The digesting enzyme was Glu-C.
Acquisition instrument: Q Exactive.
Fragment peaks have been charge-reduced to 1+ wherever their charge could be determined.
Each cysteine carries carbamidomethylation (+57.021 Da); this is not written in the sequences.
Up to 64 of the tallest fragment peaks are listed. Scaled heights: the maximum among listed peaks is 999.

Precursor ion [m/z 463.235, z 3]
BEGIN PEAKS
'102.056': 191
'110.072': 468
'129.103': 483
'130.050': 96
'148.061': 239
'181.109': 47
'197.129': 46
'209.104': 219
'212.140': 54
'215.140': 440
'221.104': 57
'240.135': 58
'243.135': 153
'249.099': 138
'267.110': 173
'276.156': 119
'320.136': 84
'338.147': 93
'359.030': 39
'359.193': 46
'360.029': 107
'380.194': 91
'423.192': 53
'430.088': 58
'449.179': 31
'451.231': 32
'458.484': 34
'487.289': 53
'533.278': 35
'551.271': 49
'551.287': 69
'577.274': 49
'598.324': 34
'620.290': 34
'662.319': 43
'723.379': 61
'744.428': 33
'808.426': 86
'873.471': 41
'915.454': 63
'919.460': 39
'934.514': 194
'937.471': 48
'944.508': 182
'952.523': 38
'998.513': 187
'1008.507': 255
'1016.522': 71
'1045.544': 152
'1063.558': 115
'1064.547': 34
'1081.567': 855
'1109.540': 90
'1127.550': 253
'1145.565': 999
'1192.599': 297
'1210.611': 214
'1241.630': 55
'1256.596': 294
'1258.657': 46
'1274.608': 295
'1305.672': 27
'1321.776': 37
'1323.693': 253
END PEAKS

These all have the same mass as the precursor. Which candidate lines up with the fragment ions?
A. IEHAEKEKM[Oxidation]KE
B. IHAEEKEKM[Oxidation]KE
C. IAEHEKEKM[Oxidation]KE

IEHAEKEKM[Oxidation]KE, labeled A. Per candidate, the matched b and y ions number 12 for A, 8 for B and 8 for C.

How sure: 99%
Ion assignments:
ion	m/z
y(1)	148.061
y(2)	276.156
y(3)	423.192
y(4)	551.287
y(6)	808.426
y(7)	937.471
y(8)	1008.507
y(9)	1145.565
y(10)	1274.608
b(2)	243.135
b(3)	380.194
b(4)	451.231
y(1)-H2O	130.050
y(3)-CH4SO	359.193
y(4)-CH4SO	487.289
y(4)-H2O	533.278
y(5)-H2O	662.319
y(6)-CH4SO	744.428
y(7)-CH4SO	873.471
y(7)-H2O	919.460
y(8)-CH4SO	944.508
y(9)-CH4SO	1081.567
y(9)-H2O	1127.550
y(10)-CH4SO	1210.611
y(10)-H2O	1256.596
a(2)	215.140
int. HA-CO	181.109
int. HA	209.104
int. EH-H2O	249.099
int. EH	267.110
int. EHA-H2O	320.136
int. EHA	338.147
immonium E	102.056
immonium H	110.072